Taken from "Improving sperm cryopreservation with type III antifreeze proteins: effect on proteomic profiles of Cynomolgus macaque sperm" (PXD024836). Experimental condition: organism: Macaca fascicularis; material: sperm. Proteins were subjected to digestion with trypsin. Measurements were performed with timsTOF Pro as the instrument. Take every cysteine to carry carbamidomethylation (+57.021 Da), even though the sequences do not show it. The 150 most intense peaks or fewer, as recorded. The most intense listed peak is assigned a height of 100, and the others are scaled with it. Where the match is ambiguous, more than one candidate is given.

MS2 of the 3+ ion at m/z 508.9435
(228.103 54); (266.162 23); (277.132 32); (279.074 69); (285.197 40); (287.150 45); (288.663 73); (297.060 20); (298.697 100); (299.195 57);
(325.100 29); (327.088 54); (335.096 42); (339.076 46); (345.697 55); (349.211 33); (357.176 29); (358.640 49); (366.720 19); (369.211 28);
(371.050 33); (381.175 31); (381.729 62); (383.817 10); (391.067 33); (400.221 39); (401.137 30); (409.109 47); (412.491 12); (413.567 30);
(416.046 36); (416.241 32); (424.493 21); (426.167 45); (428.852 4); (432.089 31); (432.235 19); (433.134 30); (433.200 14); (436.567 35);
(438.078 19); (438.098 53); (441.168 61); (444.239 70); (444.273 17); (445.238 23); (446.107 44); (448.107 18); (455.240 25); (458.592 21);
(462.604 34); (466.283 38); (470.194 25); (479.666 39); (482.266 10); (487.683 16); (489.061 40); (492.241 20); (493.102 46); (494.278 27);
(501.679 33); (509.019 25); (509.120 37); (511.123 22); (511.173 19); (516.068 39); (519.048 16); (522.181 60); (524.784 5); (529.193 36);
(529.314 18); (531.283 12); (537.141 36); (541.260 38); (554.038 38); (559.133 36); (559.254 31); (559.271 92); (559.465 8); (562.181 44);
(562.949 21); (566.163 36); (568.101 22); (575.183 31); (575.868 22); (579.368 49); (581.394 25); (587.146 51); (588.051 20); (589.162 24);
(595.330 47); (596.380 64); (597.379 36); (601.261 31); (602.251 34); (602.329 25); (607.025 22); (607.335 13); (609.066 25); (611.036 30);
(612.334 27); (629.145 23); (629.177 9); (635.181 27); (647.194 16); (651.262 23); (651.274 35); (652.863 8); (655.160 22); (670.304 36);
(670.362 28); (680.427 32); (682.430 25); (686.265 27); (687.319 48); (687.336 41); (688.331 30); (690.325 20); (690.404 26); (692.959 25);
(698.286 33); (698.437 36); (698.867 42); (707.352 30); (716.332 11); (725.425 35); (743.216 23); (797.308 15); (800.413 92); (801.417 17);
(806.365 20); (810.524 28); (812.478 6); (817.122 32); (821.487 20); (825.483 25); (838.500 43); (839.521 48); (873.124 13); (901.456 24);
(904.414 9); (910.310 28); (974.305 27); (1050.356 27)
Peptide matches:
* KREPITLQDPEAK, 0.90
Elemental formula: C66H113N19O22
Matched intensity: 14%
Bond coverage: 7 of 12
Order not shown by the fragments: E3-I5, P10-K13
Peaks accounted for:
mz,ion
285.197,b2
444.239,y4
445.238,y4+i
494.278,b4-NH3
541.260,y5-H2O
559.271,y5
670.304,y6-NH3
687.336,y6
698.867,y12²⁺
725.425,b6
800.413,y7
801.417,y7+i
821.487,b7-NH3
838.500,b7
901.456,y8